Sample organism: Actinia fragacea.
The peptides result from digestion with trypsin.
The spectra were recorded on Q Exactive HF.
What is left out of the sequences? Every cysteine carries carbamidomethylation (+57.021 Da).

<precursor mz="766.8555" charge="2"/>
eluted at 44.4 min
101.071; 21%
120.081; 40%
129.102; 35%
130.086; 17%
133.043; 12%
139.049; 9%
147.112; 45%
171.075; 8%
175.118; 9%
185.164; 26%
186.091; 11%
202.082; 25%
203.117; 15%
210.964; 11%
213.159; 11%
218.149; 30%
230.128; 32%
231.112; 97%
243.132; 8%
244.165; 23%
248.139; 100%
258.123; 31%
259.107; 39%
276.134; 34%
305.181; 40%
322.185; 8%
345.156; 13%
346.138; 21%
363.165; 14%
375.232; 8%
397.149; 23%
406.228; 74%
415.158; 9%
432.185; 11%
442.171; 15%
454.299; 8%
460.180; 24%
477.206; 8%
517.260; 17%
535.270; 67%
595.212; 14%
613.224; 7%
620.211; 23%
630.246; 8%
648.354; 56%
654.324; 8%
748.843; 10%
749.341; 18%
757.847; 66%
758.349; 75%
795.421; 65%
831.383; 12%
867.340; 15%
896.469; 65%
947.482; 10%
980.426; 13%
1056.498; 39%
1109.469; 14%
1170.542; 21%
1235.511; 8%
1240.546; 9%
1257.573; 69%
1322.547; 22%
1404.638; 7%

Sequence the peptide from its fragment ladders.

Precursor (2+) at m/z 766.8555: neutral mass 1531.696 Da.

y series, read from the C-terminus, starting from water plus a proton (19.018):
y1 147.112: +128.094 = K
y2 218.149: +71.037 = A
y3 305.181: +87.032 = S
y4 406.228: +101.047 = T
y5 535.270: +129.042 = E
y6 648.354: +113.084 = L/I
y7 795.421: +147.067 = F
y8 896.469: +101.048 = T
y9 1056.498: +160.029 = C(+57.02)
y10 1170.542: +114.044 = N
y11 1257.573: +87.031 = S
y12 1404.638: +147.065 = F
What is left from the last y ion to MH+: 128.07 = Q

b ladder, starting at 1.007 for a proton, read from the N-terminus:
b2 276.134: +275.127 = a gap, perhaps F + Q, or K + M(+15.99)
b3 363.165: +87.031 = S
b4 477.206: +114.041 = N

We match the spectrum to QFSNCTFLETSAK, calculated mass 1531.698 Da. The mass differences alone cannot distinguish L from I.

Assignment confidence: 99%
Peak annotations: y1 (147.112), y2 (218.149), y3 (305.181), y4 (406.228), y5 (535.270), y6 (648.354), y7 (795.421), y8 (896.469), y9 (1056.498), y10 (1170.542), y11 (1257.573), y12 (1404.638), b2 (276.134), b3 (363.165), b4 (477.206), y1-H2O (129.102), y1-NH3 (130.086), y5-H2O (517.260), y11-NH3 (1240.546), b2-H2O (258.123), b2-NH3 (259.107), b3-H2O (345.156), b3-NH3 (346.138), b4-NH3 (460.180), b5-NH3 (620.211), b7-H2O (867.340), b8-H2O (980.426), b9-H2O (1109.469), a1 (101.071), a2 (248.139), parent-H2O 2+ (757.847), int. SN (202.082), int. LE (243.132), Imm-F (120.081), Imm-C(cam) (133.043), parent-H2O 2+ iso1 (758.349)